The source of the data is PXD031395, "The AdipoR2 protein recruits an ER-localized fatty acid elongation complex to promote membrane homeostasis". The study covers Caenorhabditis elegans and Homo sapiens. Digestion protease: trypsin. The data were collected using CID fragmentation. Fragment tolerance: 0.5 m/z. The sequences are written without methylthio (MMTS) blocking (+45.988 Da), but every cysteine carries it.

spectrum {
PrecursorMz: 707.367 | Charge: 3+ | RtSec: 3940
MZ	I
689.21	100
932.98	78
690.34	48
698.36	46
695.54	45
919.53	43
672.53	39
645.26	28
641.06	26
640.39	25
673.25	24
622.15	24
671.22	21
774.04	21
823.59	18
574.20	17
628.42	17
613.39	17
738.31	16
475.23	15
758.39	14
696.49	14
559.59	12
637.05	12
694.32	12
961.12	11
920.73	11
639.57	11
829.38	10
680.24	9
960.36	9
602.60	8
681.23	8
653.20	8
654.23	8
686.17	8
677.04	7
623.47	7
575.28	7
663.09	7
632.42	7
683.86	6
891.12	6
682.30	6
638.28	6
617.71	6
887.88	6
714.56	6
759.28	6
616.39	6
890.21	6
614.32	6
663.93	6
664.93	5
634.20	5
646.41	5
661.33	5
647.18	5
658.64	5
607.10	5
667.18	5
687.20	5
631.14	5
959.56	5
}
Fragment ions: {"y4": 475.23, "y5": 574.20, "y6": 645.26, "y7": 758.39, "y8": 829.38, "y12 2+": 632.42, "y13 2+": 689.21, "y20 2+": 960.36, "b12 2+": 559.59, "b16 2+": 738.31, "b17 2+": 774.04, "b18 2+ or y16-H2O 2+": 823.59, "y5 isotope": 575.28, "y7 isotope": 759.28}
Likeliest peptide: TVAGAGASEILM[Oxidation]SSAIAVEAQK (0.90)
Molecular formula: C89H154N24O33S | Share of listed intensity explained: 28% | Cleavages seen: 9 of 21 | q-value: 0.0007 | Precursor neutral mass: 2119.079 Da